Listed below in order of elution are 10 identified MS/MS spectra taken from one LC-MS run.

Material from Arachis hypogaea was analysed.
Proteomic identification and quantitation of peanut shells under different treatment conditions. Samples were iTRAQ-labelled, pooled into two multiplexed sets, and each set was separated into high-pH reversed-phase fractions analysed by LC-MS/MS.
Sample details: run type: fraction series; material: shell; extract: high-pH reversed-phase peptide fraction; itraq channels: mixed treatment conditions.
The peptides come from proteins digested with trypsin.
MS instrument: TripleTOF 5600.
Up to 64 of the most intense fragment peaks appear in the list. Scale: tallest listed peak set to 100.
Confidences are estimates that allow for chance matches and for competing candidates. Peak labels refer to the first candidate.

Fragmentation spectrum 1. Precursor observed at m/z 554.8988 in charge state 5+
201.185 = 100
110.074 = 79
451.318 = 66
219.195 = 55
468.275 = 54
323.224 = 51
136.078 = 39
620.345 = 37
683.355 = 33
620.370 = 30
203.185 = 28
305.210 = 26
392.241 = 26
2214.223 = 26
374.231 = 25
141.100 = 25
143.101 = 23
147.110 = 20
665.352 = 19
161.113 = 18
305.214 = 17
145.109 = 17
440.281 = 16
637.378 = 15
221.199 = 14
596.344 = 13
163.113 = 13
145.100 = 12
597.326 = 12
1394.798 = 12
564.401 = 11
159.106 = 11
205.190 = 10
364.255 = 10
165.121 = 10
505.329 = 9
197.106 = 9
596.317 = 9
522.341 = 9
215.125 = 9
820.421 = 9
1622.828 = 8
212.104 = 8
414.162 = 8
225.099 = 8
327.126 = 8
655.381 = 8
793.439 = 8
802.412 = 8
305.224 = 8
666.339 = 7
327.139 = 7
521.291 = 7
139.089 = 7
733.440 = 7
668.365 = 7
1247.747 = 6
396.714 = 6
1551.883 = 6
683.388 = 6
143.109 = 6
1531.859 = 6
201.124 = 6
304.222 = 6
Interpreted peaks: 305.210: cleaved tag | 364.255: a(1) | 392.241: b(1) | 451.318: y(1) | 505.329: b(2) | 620.345: b(3) | 637.378: y(3) | 733.440: b(4)
ID: (+304.21)-SIDLEEEK(+304.21)PNDSPADAK(+304.21), fairly confident, 90%
Backbone bonds with an ion: 6 of 16 | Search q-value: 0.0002 | Stretches of unproven order: E5-A14, D15-A16

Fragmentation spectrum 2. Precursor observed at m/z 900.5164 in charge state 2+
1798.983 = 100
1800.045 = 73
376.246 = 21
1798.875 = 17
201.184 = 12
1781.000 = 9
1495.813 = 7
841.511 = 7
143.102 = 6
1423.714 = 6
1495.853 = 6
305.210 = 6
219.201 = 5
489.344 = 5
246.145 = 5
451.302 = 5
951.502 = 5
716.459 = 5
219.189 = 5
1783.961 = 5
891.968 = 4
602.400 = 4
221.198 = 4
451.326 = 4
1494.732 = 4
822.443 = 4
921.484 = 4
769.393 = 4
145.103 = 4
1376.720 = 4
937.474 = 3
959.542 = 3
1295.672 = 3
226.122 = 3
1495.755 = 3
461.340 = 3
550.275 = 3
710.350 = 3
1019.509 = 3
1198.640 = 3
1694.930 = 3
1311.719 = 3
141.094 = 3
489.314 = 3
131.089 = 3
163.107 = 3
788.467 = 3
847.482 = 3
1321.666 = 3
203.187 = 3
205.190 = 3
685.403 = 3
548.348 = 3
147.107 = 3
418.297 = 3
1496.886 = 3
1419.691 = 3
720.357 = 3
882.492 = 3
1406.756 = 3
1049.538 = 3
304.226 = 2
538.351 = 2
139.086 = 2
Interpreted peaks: 376.246: b(1) | 451.326: y(1) | 461.340: a(2) | 489.344: b(2) | 538.351: y(2) | 716.459: b(4) | 841.511: y(5) | 959.542: b(6) | 1198.640: y(8) | 1311.719: y(9) | 1800.045: prec
ID: (+304.21)-ALINQDGVFSK(+304.21), fairly confident, 90%
Backbone bonds with an ion: 7 of 10 | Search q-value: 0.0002 | Stretches of unproven order: Q5-D6, G7-F9

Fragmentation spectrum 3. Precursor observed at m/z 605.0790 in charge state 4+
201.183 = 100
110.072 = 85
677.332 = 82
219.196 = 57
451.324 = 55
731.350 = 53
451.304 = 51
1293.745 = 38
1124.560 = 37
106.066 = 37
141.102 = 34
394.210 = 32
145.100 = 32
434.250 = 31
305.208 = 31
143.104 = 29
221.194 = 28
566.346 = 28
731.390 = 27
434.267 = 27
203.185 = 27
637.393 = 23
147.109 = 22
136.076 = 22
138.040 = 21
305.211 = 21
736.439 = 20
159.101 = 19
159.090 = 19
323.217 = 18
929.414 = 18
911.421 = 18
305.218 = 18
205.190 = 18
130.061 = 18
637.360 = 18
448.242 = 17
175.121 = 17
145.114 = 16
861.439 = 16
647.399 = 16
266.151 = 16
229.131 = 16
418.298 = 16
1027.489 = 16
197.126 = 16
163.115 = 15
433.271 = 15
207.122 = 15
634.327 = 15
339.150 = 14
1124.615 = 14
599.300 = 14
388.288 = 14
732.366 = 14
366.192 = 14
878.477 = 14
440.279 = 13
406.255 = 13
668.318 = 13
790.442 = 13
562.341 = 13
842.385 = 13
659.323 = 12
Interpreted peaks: 159.090: immonium W | 175.121: y(1) | 305.208: cleaved tag | 366.192: y(5)²⁺ | 406.255: a(1) | 434.250: b(1) | 659.323: b(3)-H2O | 677.332: b(3) | 731.350: y(5) | 842.385: y(6)-NH3 | 861.439: b(5) | 1027.489: y(8) | 1124.560: y(9) | 1293.745: b(6)
ID: (+304.21)-EQDLAK(+304.21)PPAQPWWSR, fairly confident, 90%
Backbone bonds with an ion: 7 of 14 | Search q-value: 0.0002 | Stretches of unproven order: Q2-D3, L4-A5, P8-Q10, P11-S14

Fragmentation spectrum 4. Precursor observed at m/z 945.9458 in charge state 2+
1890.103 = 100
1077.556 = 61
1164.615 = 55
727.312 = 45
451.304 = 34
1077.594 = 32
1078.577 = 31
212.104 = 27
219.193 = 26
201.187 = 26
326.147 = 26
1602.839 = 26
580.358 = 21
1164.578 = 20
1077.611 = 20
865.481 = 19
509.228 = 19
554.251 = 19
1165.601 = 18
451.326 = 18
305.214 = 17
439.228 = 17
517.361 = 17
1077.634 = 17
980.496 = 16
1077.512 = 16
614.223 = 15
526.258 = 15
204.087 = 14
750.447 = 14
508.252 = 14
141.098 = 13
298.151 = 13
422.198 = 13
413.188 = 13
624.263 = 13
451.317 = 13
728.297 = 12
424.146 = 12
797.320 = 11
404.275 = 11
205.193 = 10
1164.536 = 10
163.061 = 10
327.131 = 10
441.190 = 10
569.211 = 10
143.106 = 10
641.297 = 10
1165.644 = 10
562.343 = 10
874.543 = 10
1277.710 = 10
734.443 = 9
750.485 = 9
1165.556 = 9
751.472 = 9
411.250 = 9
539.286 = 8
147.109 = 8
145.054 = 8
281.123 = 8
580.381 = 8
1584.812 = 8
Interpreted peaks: 305.214: cleaved tag | 326.147: internal PNN | 327.131: internal DPN | 439.228: internal PNNL | 451.317: y(1) | 526.258: internal PNNLS | 539.286: y(7)²⁺ | 562.343: y(2)-H2O | 580.358: y(2) | 614.223: b(5) | 727.312: b(6) | 797.320: b(7)-NH3 | 865.481: y(5) | 1077.556: y(7) | 1164.615: y(8) | 1277.710: y(9) | 1584.812: y(12)-H2O | 1602.839: y(12)
ID: (+42.01)-MDPNNLSPDDGIEK(+304.21), confident, 99%
Backbone bonds with an ion: 7 of 13 | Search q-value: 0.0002 | Stretches of unproven order: M1-D2, P3-N5, P8-D9, D10-I12

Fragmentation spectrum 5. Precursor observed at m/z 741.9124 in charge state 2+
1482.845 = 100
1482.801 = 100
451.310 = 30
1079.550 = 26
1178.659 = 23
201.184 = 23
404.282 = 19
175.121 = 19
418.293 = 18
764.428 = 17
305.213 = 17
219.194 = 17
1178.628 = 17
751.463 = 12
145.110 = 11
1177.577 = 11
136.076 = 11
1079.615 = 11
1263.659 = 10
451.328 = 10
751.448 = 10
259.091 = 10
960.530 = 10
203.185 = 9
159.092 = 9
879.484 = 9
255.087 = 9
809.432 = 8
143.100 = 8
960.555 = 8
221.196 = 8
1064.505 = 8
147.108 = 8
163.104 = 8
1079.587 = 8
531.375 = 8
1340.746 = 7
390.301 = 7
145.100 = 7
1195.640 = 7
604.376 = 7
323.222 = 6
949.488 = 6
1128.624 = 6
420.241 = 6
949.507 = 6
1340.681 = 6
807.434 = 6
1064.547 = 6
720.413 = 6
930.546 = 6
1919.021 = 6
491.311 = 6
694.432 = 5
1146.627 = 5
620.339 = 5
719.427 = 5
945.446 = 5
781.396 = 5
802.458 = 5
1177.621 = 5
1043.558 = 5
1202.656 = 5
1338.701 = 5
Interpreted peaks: 175.121: y(1) | 305.213: cleaved tag | 404.282: b(1) | 491.311: b(2) | 719.427: b(4) | 764.428: y(6) | 802.458: b(5)-H2O | 949.507: b(6) | 1079.587: y(9) | 1177.621: b(8)-H2O | 1195.640: b(8) | 1482.845: prec
ID: (+304.21)-VSIDTEVFLR, fairly confident, 90%
Backbone bonds with an ion: 6 of 9 | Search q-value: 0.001 | Stretches of unproven order: I3-D4, T5-E6, V7-F8

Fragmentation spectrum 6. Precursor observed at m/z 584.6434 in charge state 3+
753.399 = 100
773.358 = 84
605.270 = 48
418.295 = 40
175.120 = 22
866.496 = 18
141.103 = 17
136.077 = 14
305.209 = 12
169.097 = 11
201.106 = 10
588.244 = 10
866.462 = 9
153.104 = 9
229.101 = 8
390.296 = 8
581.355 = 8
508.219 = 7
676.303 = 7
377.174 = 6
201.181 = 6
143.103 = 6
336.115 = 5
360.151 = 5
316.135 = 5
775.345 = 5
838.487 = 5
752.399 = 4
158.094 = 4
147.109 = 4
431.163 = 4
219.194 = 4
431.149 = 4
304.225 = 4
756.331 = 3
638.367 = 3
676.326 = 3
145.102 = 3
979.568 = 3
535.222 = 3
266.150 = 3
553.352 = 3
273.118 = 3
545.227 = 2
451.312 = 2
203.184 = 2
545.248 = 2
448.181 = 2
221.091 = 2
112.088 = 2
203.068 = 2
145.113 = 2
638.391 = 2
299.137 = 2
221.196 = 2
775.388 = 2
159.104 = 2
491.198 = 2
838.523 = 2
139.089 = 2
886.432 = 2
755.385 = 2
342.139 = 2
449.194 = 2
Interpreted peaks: 136.077: immonium Y | 141.103: internal PA-CO | 158.094: y(1)-NH3 | 169.097: internal PA | 175.120: y(1) | 201.106: internal PM-CO | 221.091: internal YG | 229.101: internal PM | 266.150: internal PAP | 273.118: y(2)-NH3 | 305.209: cleaved tag | 336.115: internal YGD | 360.151: y(3)-NH3 | 377.174: y(3) | 390.296: a(1) | 418.295: b(1) | 491.198: y(4)-NH3 | 508.219: y(4) | 553.352: a(2) | 581.355: b(2) | 588.244: y(5)-NH3 | 605.270: y(5) | 638.391: b(3) | 676.303: y(6) | 753.399: b(4) | 756.331: y(7)-NH3 | 773.358: y(7) | 866.496: b(5) | 886.432: y(8) | 979.568: b(6)
ID: (+304.21)-IYGDIIPAPMSDR, confident, 99%
Backbone bonds with an ion: 11 of 12 | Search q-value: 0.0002 | Stretches of unproven order: S11-D12

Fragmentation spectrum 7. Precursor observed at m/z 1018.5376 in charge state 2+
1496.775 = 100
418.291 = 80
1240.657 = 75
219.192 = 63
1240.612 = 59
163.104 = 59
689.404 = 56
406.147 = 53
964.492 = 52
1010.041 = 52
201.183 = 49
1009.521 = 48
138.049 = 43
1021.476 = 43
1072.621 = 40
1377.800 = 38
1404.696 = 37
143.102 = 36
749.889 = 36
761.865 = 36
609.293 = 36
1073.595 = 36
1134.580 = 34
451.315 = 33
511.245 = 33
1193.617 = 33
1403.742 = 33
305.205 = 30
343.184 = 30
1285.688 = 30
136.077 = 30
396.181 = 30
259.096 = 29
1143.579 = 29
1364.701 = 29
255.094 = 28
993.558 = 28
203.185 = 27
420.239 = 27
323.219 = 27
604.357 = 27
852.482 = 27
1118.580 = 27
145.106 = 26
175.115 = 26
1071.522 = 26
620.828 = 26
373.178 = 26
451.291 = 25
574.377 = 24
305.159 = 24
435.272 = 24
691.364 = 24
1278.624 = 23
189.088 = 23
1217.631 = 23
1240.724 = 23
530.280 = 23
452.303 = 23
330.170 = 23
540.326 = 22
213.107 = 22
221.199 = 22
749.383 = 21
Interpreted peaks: 305.159: y(2)-NH3 | 418.291: b(1) | 435.272: y(3) | 964.492: b(6) | 1010.041: prec-NH3²⁺ | 1072.621: y(9) | 1278.624: b(9) | 1403.742: y(12)
ID: (+304.21)-INTSEDAENPLLLFR, fairly confident, 90%
Backbone bonds with an ion: 5 of 14 | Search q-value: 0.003 | Stretches of unproven order: N2-T3, S4-D6, A7-N9, P10-L12, L13-R15

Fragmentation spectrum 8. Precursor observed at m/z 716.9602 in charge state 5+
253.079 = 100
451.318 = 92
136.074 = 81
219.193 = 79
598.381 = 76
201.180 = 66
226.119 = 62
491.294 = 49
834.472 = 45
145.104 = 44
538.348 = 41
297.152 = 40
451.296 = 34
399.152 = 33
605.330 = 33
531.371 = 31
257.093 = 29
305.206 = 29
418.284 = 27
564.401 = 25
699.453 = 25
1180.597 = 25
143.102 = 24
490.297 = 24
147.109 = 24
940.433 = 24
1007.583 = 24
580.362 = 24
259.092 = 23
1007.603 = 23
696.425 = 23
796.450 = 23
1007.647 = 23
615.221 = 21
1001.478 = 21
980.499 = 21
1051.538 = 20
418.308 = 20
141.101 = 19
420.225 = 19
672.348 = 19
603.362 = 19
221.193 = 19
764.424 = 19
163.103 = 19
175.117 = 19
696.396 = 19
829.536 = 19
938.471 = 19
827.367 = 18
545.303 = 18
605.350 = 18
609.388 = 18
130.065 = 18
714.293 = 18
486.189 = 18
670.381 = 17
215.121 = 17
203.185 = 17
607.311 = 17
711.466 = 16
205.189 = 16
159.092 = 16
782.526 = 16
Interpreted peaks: 136.074: immonium Y | 159.092: immonium W | 297.152: internal QAP | 451.318: y(1) | 491.294: b(1) | 598.381: y(2) | 605.330: b(2) | 615.221: internal PGEDSE | 711.466: y(3) | 940.433: b(5) | 1007.603: y(6)
ID: (+304.21)-WNYDGSSTGQAPGEDSEVILYPQAIFK(+304.21), fairly confident, 90%
Backbone bonds with an ion: 7 of 26 | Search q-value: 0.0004 | Stretches of unproven order: Y3-G5, S6-Y21, P22-A24

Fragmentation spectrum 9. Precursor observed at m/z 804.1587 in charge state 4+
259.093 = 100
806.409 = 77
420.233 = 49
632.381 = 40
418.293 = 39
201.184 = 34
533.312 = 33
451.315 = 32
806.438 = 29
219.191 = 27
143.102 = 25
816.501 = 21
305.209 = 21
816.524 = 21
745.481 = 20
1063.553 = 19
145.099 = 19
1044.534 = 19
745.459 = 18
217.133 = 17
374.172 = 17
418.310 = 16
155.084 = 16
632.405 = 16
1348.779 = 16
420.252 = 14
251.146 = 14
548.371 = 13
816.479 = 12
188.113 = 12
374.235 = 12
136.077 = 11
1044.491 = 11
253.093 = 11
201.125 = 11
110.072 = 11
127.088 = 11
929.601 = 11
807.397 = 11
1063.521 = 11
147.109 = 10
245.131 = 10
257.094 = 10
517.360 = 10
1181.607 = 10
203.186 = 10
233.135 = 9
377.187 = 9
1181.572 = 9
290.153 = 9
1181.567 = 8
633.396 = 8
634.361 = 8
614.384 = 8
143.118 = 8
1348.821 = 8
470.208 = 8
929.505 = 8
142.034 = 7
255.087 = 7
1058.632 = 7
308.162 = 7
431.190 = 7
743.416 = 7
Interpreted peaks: 110.072: immonium H | 136.077: immonium Y | 305.209: cleaved tag | 374.172: internal PFE | 420.233: b(1) | 431.190: internal GPFE | 451.315: y(1) | 533.312: b(2) | 614.384: y(2) | 634.361: b(3) | 743.416: y(3) | 806.409: b(5) | 929.505: y(4) | 1044.534: y(5) | 1063.553: b(8) | 1181.607: y(6)
ID: (+304.21)-DLTGDISGLGPFEIEALHDWEYK(+304.21), fairly confident, 90%
Backbone bonds with an ion: 11 of 22 | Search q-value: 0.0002 | Stretches of unproven order: G4-D5, I6-G8, L9-L17

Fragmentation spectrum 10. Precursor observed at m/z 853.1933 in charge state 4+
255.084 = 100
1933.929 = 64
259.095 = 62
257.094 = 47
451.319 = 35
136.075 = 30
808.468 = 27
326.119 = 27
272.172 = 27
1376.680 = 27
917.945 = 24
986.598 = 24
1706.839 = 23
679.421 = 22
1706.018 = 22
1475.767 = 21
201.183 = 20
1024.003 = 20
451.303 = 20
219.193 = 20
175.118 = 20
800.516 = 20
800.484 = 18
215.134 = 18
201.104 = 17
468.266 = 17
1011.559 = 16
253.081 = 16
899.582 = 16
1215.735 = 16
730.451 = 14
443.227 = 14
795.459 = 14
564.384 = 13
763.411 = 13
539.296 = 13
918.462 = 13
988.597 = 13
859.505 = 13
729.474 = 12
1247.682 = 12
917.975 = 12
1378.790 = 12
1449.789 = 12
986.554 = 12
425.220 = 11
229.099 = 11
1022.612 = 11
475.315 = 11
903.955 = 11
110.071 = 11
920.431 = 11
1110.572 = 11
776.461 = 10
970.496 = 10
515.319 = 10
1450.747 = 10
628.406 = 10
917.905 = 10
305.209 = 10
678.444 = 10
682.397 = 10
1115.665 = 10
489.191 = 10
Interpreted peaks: 110.071: immonium H | 136.075: immonium Y | 451.319: y(1) | 679.421: y(3) | 682.397: y(9)²⁺ | 808.468: y(4) | 917.945: b(13)²⁺ | 1011.559: b(6) | 1022.612: y(6) | 1024.003: b(15)²⁺ | 1247.682: b(8) | 1475.767: b(10) | 1933.929: b(14)
ID: (+304.21)-YAPVFEVHEVDDEVLPMLTLEDLK(+304.21), fairly confident, 90%
Backbone bonds with an ion: 10 of 23 | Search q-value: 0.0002 | Stretches of unproven order: Y1-E6, V7-H8, E9-V10, D11-E13, P16-L18, T19-L20, D22-L23